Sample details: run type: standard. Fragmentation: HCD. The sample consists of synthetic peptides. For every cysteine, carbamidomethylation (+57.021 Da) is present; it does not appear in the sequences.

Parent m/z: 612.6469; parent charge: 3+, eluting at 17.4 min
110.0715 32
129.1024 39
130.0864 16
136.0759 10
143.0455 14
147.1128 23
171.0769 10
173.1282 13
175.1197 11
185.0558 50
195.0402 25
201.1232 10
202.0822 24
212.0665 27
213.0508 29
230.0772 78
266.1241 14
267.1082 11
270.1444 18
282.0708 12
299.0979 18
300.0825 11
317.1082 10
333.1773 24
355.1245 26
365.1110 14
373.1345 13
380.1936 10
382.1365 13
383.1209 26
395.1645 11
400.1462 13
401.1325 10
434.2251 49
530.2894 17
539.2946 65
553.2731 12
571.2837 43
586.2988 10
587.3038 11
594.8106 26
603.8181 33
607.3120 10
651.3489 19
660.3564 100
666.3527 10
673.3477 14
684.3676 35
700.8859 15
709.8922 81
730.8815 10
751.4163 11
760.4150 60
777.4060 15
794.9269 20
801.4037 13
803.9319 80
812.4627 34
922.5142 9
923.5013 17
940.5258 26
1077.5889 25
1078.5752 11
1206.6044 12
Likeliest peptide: DNSTVLEHQKIHTGEK
Assignment confidence: 0.99
Molecular formula: C77H126N24O28
Calculated mass: 1834.9173 Da
Stretches of unproven order: D1-N2, G14-E15
Peaks accounted for: {"110.0715": "imm. H", "129.1024": "y1-H2O", "130.0864": "y1-NH3", "147.1128": "y1", "173.1282": "internal TV-CO", "201.1232": "internal TV", "202.0822": "a2", "212.0665": "b2-H2O", "213.0508": "b2-NH3", "230.0772": "b2", "266.1241": "internal HQ", "267.1082": "internal EH", "299.0979": "b3-H2O", "300.0825": "b3-NH3", "317.1082": "b3", "333.1773": "y3", "380.1936": "internal LEH", "395.1645": "internal EHQ", "400.1462": "b4-H2O", "401.1325": "b4-NH3", "434.2251": "y4", "530.2894": "y9-H2O(2+)", "539.2946": "y9(2+)", "553.2731": "y5-H2O", "571.2837": "y5", "594.8106": "y10-H2O(2+)", "603.8181": "y10(2+)", "651.3489": "y11-H2O(2+)", "660.3564": "y11(2+)", "666.3527": "y6-H2O", "684.3676": "y6", "700.8859": "y12-H2O(2+)", "709.8922": "y12(2+)", "751.4163": "y13-H2O(2+)", "760.4150": "y13(2+)", "794.9269": "y14-H2O(2+)", "803.9319": "y14(2+)", "812.4627": "y7", "922.5142": "y8-H2O", "923.5013": "y8-NH3", "940.5258": "y8", "1077.5889": "y9"}